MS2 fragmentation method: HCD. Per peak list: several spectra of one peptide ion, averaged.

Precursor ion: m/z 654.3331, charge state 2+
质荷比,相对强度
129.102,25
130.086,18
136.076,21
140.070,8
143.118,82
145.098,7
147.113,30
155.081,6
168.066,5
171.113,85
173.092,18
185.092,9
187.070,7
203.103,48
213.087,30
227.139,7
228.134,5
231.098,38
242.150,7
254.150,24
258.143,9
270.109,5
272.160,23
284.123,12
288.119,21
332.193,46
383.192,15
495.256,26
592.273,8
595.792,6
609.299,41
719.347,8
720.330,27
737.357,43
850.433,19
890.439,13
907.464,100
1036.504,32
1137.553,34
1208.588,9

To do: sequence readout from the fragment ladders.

Given a precursor m/z of 654.3331 and a charge of 2+, the neutral mass equals 1306.652 Da.

Beginning at water plus a proton (19.018), read the y ions from the C-terminus:
y1 147.113: +128.095 = K
y3 332.193: +185.080 = tentatively A + N, or G + Q, order unknown
y4 495.256: +163.063 = Y
y5 609.299: +114.043 = N
y6 737.357: +128.058 = Q
y7 850.433: +113.076 = L/I
y8 907.464: +57.031 = G
y9 1036.504: +129.040 = E
y10 1137.553: +101.049 = T
y11 1208.588: +71.035 = A
Spacing between the final y ion and MH+: 99.07 = V

Here is the b series, read from the N-terminus and starting from a proton (1.007):
b2 171.113: +170.106 = tentatively A + V, or G + L/I, order unknown
b3 272.160: +101.047 = T

These singly charged ions give only part of the sequence: VATEGLQNY<185.080>K. L = Leu or Ile.

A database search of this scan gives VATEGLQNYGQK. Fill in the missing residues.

GQ accounts for the 185.080 gap (calc. 185.080).
The whole peptide comes to 1306.652 Da, against 1306.652 measured.

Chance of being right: 99%
Identified fragments: {"y1-H2O": 129.102, "y1-NH3": 130.086, "imm Y": 136.076, "a2": 143.118, "internal AT-CO": 145.098, "y1": 147.113, "internal AT-H2O": 155.081, "b2": 171.113, "internal AT": 173.092, "internal EG": 187.070, "internal TE-CO": 203.103, "internal TE-H2O": 213.087, "internal TE": 231.098, "internal LQ": 242.150, "b3-H2O": 254.150, "y2-NH3": 258.143, "internal TEG-H2O": 270.109, "b3": 272.160, "internal TEG": 288.119, "y3": 332.193, "b4-H2O": 383.192, "y4": 495.256, "y5-NH3": 592.273, "y11-H2O 2+": 595.792, "y5": 609.299, "y6-NH3": 720.330, "y6": 737.357, "y7": 850.433, "y8-NH3": 890.439, "y8": 907.464, "y9": 1036.504, "y10": 1137.553, "y11": 1208.588}